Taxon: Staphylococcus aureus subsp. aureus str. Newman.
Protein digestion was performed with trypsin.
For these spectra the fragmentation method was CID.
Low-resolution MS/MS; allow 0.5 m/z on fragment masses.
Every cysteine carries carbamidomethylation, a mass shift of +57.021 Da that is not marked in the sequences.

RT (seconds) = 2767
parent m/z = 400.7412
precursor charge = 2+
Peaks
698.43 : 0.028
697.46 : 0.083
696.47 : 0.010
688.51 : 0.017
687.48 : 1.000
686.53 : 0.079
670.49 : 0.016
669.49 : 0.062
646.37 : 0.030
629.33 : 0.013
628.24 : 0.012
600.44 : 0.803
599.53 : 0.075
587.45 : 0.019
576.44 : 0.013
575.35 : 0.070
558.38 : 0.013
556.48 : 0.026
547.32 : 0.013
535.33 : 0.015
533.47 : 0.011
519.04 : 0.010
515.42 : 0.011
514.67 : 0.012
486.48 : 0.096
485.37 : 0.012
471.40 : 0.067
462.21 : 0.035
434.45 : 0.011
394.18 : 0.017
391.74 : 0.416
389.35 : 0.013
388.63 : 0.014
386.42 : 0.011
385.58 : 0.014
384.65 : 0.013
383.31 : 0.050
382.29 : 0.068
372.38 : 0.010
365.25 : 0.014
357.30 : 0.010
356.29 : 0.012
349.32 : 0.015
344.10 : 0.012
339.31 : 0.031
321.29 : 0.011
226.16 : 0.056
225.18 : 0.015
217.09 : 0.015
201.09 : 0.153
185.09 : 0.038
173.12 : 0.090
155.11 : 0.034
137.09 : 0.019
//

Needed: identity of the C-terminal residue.
Lysine, written K.

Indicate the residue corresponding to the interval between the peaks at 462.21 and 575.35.
They sit 113.14 apart, and that matches leucine or isoleucine (L/I) (residue mass 113.08).

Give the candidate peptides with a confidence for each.
1. ISNFIAK[+8.0142]: very high, 99%

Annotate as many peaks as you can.
687.48: y6, 600.44: y5, 391.74: parent-H2O 2+, 201.09: b2, 486.48: y4, 173.12: a2, 575.35: b5, 669.49: y6-H2O, 226.16: y2, 462.21: b4, 155.11: y1, 339.31: y3, 646.37: b6, 688.51: y6 13C, 670.49: y6-H2O 13C, 576.44: b5 13C